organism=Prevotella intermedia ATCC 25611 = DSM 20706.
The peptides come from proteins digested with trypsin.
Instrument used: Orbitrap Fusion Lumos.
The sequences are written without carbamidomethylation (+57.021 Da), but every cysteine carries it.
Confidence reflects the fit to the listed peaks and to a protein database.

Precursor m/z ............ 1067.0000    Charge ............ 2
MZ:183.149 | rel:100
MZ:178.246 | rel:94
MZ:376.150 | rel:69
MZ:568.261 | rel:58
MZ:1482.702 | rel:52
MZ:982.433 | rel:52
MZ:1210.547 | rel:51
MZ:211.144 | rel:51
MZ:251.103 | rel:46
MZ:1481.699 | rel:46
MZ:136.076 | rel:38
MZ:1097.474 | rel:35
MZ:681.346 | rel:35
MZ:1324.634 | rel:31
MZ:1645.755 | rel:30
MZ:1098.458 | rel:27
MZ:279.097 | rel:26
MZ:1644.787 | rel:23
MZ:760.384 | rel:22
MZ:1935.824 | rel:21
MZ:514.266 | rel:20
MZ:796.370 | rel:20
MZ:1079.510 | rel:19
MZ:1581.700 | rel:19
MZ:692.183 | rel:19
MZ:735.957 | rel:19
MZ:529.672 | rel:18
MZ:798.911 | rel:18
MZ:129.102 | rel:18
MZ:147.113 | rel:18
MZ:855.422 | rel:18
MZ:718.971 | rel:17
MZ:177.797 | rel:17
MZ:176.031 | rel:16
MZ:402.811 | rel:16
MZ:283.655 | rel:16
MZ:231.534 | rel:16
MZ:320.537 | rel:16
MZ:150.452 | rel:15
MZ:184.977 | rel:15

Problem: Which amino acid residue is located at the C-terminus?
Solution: K (lysine).

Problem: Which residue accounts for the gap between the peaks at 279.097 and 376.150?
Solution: The observed gap, 97.053, agrees with the residue mass of proline (P), 97.053.

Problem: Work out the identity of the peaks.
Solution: y1-H2O (129.102); Y immonium (136.076); y1 (147.113); int. PI-CO (183.149); int. PI (211.144); a2 (251.103); b2 (279.097); b3 (376.150); y4 (568.261); y5 (681.346); y6 (796.370); y8 (982.433); y9 (1097.474); y10 (1210.547); y13 (1481.699); y13 iso1 (1482.702)

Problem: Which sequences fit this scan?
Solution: DYPIYGTLLDGEDIYEEK - 99%

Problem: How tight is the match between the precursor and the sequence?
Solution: By calculation the m/z is 1066.9992, which means an error of +0.8 ppm.

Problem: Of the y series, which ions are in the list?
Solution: y1, y4, y5, y6, y8, y9, y10 and y13.

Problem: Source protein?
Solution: Putative tRNA/rRNA methyltransferase (SpoU) (PIOMA14_II_0094, A0A0T7ANK7), residues 174 to 191; it is shared, with other genes numbering 7.

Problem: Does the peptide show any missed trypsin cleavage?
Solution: Missed cleavages: none.